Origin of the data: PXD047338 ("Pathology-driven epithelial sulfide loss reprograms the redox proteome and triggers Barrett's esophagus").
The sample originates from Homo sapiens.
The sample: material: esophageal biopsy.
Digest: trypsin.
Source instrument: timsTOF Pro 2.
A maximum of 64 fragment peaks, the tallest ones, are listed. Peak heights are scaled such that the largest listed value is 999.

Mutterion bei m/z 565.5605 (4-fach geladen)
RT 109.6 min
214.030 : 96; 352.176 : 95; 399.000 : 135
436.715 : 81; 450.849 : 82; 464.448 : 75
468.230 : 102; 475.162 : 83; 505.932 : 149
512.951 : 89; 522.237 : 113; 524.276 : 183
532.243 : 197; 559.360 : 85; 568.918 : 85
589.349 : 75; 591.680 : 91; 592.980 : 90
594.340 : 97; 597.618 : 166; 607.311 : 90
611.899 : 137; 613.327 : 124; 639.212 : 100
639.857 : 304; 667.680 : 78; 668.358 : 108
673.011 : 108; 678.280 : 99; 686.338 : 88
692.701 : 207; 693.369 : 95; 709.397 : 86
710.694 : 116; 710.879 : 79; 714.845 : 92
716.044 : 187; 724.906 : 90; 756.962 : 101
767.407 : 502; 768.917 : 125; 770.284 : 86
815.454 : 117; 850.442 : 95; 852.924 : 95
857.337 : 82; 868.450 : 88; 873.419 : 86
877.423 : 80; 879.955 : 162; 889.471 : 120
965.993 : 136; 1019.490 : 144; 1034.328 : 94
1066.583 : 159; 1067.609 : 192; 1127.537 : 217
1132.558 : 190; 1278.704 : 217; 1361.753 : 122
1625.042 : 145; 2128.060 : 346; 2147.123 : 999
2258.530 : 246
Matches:
* IAGQLKDPGTPDQFLRDFLK, 60%
Observed mass: 2258.213 Da
Peak assignments: 592.980: y15+++, 639.857: y10++, 709.397: b7-NH3, 716.044: y19+++, 767.407: y13++, 879.955: y15-H2O++, 1278.704: y10